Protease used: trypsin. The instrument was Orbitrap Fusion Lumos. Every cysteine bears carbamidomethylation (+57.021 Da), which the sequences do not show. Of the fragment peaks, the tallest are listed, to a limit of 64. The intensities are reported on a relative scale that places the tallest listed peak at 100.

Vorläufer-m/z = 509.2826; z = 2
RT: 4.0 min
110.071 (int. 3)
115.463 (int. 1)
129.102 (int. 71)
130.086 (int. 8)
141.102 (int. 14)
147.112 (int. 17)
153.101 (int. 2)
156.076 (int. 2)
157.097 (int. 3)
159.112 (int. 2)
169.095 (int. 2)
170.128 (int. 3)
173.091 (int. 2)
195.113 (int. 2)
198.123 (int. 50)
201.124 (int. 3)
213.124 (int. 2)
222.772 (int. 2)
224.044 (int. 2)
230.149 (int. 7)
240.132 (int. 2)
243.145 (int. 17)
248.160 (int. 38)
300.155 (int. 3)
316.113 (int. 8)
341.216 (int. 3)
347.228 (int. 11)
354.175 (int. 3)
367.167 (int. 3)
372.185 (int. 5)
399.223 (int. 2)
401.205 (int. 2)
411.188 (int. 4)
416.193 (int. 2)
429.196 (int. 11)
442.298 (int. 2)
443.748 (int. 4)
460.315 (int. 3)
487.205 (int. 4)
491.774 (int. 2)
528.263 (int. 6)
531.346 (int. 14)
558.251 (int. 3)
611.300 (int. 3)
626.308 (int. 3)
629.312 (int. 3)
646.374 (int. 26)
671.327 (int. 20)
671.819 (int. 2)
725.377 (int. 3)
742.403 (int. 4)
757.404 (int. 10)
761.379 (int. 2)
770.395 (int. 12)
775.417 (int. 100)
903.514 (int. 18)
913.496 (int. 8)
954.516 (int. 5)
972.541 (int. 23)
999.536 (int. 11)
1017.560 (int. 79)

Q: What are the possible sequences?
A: NKELEKEK
Probability: 0.95

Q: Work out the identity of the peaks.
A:
* 147.112 = y1
* 646.374 = y5
* 775.417 = y6
* 903.514 = y7
* 243.145 = b2
* 372.185 = b3
* 742.403 = b6
* 129.102 = y1-18
* 130.086 = y1-17
* 757.404 = y6-18
* 443.748 = y7-17^2+
* 354.175 = b3-18
* 725.377 = b6-17
* 1017.560 = parent